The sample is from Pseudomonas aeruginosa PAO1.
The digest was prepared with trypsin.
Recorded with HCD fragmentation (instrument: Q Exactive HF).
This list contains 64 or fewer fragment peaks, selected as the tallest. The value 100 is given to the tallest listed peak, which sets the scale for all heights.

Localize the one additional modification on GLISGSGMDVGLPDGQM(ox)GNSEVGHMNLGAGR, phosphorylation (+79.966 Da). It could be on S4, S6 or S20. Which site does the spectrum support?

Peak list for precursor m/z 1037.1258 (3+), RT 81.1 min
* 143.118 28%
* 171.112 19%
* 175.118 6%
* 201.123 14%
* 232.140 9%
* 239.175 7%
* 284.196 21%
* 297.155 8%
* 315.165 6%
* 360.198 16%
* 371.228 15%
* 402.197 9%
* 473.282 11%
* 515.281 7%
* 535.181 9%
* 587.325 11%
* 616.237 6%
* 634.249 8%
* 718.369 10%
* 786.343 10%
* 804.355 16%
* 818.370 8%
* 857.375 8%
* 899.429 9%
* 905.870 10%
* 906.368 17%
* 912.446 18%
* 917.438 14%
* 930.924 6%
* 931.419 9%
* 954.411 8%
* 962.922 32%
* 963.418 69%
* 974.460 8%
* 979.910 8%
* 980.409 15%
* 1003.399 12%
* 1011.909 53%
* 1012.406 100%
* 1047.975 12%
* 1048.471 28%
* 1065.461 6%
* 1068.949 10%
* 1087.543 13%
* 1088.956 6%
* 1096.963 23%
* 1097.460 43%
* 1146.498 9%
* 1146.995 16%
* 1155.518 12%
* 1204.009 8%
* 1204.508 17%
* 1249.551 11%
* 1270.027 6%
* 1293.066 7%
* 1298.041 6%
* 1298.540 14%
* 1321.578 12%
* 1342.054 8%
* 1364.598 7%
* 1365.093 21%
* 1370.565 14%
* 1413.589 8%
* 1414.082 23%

The site turns out to be S20: GLISGSGMDVGLPDGQM(ox)GNS(ph)EVGHMNLGAGR. With the modification on S20 there is a fit to b10 at 917.438, y19 2+ at 1011.909 and y21 2+ at 1096.963; with it on S6 there is not. b4 at 371.228, y19 2+ at 1011.909 and y21 2+ at 1096.963: consistent with S20, not with S4.

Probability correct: 99%
Matched peaks: 1012.406 y19 2+ iso1, 963.418 y19-H3PO4 2+ iso1, 1011.909 y19 2+, 1097.460 y21 2+ iso1, 962.922 y19-H3PO4 2+, 143.118 a2, 1048.471 y21-H3PO4 2+ iso1, 1096.963 y21 2+, 1414.082 y28 2+ iso1, 284.196 b3, 1365.093 y28-H3PO4 2+ iso1, 171.112 b2, 912.446 y9, 1204.508 y23 2+ iso1, 906.368 y17 2+ iso1, 1146.995 y22 2+ iso1, 360.198 y4, 371.228 b4, 980.409 y19-CH4SO 2+ iso1, 1298.540 y25 2+ iso1, 917.438 b10, 201.123 IS internal, 1087.543 b12, 1047.975 y21-H3PO4 2+, 1003.399 y19-NH3 2+, 473.282 y5, 587.325 y6, 905.870 y17 2+, 718.369 y7, 232.140 y2, 899.429 b10-H2O, 1146.498 y22 2+, 1204.009 y23 2+, 1413.589 y28 2+, 974.460 b11, 818.370 b9, 979.910 y19-CH4SO 2+, 1364.598 y28-H3PO4 2+, 515.281 b6, 175.118 y1, 1298.041 y25 2+